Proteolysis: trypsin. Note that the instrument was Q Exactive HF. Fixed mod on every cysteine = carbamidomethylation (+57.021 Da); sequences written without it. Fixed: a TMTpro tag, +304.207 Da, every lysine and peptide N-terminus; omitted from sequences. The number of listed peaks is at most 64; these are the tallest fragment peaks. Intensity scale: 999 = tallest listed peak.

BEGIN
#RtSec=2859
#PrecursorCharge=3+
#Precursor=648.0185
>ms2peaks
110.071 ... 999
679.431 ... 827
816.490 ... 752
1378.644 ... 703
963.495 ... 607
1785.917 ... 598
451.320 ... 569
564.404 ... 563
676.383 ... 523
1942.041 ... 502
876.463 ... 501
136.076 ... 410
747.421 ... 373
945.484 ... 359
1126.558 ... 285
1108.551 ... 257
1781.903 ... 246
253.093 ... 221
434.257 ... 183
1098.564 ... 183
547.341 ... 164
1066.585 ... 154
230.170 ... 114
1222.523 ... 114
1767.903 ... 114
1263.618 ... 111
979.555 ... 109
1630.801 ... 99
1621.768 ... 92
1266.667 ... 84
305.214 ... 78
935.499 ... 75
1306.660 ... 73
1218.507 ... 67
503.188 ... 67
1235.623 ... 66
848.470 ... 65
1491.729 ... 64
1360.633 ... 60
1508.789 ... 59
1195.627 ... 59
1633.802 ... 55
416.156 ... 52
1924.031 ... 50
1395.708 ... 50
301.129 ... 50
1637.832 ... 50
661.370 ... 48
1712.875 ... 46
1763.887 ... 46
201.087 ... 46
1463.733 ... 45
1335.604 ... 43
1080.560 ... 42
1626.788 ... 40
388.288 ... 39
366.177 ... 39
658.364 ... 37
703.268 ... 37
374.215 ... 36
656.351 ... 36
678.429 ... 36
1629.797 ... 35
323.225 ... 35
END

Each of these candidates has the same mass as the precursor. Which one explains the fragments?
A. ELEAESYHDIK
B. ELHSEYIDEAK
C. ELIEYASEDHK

Choose A, ELEAESYHDIK. The b and y ions that match come to 20 for A, 6 for B and 6 for C.

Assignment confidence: high, 99%
Labelled peaks: imm(H) (110.071), imm(Y) (136.076), internal-EA (201.087), internal-HD (253.093), internal-YH (301.129), whole tag (305.214), internal-HDI (366.177), internal-YHD (416.156), b1 (434.257), y1 (451.320), internal-SYHD (503.188), b2 (547.341), y2 (564.404), b3 (676.383), y3 (679.431), b4 (747.421), y4 (816.490), a5 (848.470), b5 (876.463), a6 (935.499), b6-18 (945.484), b6 (963.495), y5 (979.555), y6 (1066.585), a7 (1098.564), b7-18 (1108.551), b7 (1126.558), y7 (1195.627), a8 (1235.623), b8 (1263.618), y8 (1266.667), b9-18 (1360.633), b9 (1378.644), y9 (1395.708), a10 (1463.733), b10 (1491.729), y10 (1508.789), parent (1942.041)